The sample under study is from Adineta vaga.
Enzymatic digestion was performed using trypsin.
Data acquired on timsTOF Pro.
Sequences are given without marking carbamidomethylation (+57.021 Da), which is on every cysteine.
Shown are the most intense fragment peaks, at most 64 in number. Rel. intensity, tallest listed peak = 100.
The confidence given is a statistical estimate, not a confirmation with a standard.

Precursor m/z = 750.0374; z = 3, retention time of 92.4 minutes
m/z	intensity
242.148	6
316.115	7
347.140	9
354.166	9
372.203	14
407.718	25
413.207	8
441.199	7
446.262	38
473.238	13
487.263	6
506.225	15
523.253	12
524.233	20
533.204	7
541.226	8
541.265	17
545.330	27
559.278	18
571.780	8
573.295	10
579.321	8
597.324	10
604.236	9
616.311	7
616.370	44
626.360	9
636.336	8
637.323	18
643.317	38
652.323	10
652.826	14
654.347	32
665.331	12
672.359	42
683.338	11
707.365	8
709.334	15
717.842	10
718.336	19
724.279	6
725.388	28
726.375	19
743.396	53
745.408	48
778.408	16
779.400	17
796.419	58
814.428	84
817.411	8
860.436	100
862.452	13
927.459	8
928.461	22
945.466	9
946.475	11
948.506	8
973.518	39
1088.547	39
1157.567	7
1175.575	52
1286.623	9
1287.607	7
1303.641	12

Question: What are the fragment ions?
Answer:
| m/z | ion |
|---|---|
| 446.262 | y4 |
| 545.330 | y5 +V |
| 616.370 | y6 +A |
| 745.408 | y7 +E |
| 860.436 | y8 +D |
| 973.518 | y9 +L |
| 487.263 | y9++ |
| 1088.547 | y10 +D |
| 717.842 | y13++ +M(ox)QA |
| 242.148 | b2 +QL |
| 559.278 | b5 +EST |
| 672.359 | b6 +I |
| 743.396 | b7 +A |
| 814.428 | b8 +A |
| 571.780 | y11-NH3++ |
| 709.334 | y13-NH3++ |
| 354.166 | b3-NH3 |
| 441.199 | b4-NH3 |
| 541.265 | b5-H2O |
| 654.347 | b6-H2O |
| 725.388 | b7-H2O |
| 726.375 | b7-NH3 |
| 796.419 | b8-H2O |
| 316.115 | internal DEA |
| 347.140 | internal AM(ox)Q |

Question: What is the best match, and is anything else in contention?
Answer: QLESTIAAM(ox)QADLDEAVGELK
Certainty: very high

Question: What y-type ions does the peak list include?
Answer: y4, y5, y6, y7, y8, y9, y10 and y13.

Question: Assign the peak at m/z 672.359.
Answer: What appears at m/z 672.359 is b6, namely the first 6 residues (QLESTI), charge 1+.

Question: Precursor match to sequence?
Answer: Since the calculated m/z is 750.0386, the error works out to -1.6 ppm.

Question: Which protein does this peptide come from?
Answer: Myosin heavy chain (EDS130_LOCUS12759, A0A814DMT6, Adineta ricciae), residues 1872 to 1892 (shared; other genes: 2).